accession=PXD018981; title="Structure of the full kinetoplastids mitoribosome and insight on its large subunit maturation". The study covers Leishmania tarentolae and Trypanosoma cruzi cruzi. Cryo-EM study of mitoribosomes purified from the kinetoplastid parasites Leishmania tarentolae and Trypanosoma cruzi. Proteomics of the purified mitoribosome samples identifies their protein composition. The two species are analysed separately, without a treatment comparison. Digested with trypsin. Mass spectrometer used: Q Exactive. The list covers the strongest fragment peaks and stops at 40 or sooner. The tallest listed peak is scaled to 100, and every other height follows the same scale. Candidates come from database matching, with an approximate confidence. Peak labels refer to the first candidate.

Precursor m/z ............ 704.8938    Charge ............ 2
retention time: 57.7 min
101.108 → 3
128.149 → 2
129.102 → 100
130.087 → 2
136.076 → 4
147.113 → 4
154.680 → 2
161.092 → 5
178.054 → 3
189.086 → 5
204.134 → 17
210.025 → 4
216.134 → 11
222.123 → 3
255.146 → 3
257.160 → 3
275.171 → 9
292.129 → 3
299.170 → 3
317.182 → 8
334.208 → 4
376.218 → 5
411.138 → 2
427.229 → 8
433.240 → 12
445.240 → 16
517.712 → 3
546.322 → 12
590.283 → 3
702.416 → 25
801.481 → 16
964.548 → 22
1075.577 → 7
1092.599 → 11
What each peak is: 147.11 y1 +K, 204.13 y2 +G, 275.17 y3 +A, 376.22 y4 +T, 433.24 y5 +G, 546.32 y6 +L, 702.42 y8 +GV, 801.48 y9 +V, 964.55 y10 +Y, 1092.60 y11 +Q, 189.09 b2 +TS, 317.18 b3 +K, 445.24 b4 +Q, 129.10 y1-H2O, 130.09 y1-NH3, 257.16 y3-H2O, 1075.58 y11-NH3, 299.17 b3-H2O, 427.23 b4-H2O, 161.09 a2, 216.13 int(SK), 292.13 int(QY), 101.11 immonium K, 136.08 immonium Y
Peptide: TSKQYVGVLGTAGK - confident, 99%
PTMs: none | Theoretical neutral mass: 1407.7722 Da | Protein match: Uncharacterized protein (LtaPh_2209500, A0A640KGX4) | Residues whose order the peaks leave open: T1-S2, G7-V8